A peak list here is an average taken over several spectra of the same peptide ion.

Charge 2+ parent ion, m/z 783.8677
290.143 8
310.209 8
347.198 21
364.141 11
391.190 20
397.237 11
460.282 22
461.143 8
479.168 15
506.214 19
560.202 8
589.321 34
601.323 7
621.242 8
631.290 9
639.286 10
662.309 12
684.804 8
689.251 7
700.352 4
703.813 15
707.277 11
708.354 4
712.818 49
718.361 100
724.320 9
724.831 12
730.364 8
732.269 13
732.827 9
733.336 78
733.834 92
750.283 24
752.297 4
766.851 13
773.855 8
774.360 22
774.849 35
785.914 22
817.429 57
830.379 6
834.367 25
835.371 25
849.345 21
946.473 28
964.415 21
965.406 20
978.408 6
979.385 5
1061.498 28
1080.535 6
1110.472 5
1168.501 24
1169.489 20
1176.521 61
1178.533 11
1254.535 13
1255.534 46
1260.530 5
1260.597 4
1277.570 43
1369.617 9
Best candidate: AAFTDDEVEELTAR 99%
Modifications: none
Matched intensity: 52%
Bonds covered: 10 of 13
Order taken from the database: T12-R14
Fragment assignments:
290.143 8 b3
310.209 8 ?
347.198 21 y3
364.141 11 internal-FTD
391.190 20 b4
397.237 11 ?
460.282 22 y4
461.143 8 internal-TDDE
479.168 15 internal-FTDD
506.214 19 b5
560.202 8 ?
589.321 34 y5
601.323 7 ?
621.242 8 b6
631.290 9 ?
639.286 10 y11++
662.309 12 ?
684.804 8 ?
689.251 7 ?
700.352 4 y6-H2O
703.813 15 y12-H2O++
707.277 11 ?
708.354 4 ?
712.818 49 y12++
718.361 100 y6
724.320 9 ?
724.831 12 ?
730.364 8 ?
732.269 13 b7-H2O
732.827 9 ?
733.336 78 ?
733.834 92 ?
750.283 24 b7
752.297 4 ?
766.851 13 ?
773.855 8 ?
774.360 22 ?
774.849 35 precursor-H2O++
785.914 22 ?
817.429 57 y7
830.379 6 ?
834.367 25 ?
835.371 25 ?
849.345 21 b8
946.473 28 y8
964.415 21 ?
965.406 20 ?
978.408 6 ?
979.385 5 ?
1061.498 28 y9
1080.535 6 ?
1110.472 5 ?
1168.501 24 ?
1169.489 20 ?
1176.521 61 y10
1178.533 11 ?
1254.535 13 ?
1255.534 46 ?
1260.530 5 y11-NH3
1260.597 4 ?
1277.570 43 y11
1369.617 9 ?

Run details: The origin of the sample is Zea mays. Ion dissociation was performed by CID.